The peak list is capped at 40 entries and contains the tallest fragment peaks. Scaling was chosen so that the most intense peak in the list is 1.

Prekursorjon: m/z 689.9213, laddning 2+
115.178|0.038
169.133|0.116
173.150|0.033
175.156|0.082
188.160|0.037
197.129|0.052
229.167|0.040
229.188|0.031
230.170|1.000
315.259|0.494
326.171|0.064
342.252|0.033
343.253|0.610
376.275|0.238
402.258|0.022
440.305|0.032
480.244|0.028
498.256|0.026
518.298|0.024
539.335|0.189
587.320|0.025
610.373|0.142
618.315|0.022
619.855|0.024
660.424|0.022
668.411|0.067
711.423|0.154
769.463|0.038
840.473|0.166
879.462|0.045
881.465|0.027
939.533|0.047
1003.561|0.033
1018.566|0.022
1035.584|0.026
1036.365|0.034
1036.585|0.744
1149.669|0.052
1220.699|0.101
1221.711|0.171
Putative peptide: (+229.16)-LPVETAYK(+229.16), 99%
Modifications: a TMT 6/10/11-plex tag on the N-terminus and a TMT 6/10/11-plex tag on K8 | Molecular formula: C59[13C]8H109N11[15N]2O17 | Intensity explained: 79% | Bonds covered: 6 of 7 | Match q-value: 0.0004 | Protein's organism: Gallus gallus | Neutral mass: 1377.828 Da
Annotated peaks: 376.275: y1 | 539.335: y2 | 610.373: y3 | 711.423: y4 | 939.533: y6 | 1036.585: y7 | 343.253: b1 | 440.305: b2 | 668.411: b4 | 769.463: b5 | 1003.561: b7 | 1018.566: y7-H2O | 315.259: a1 | 169.133: internal PV-CO | 197.129: internal PV | 326.171: internal PVE | 498.256: internal PVETA | 230.170: tag ion

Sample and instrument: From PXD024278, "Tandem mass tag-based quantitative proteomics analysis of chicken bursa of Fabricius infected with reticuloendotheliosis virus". The sample is from Gallus gallus. Conditions of this sample: strain: specific-pathogen-free chicken; material: bursa of Fabricius; fraction: 5. The digestion used trypsin. The instrument was Q Exactive Plus, and the fragmentation method was HCD.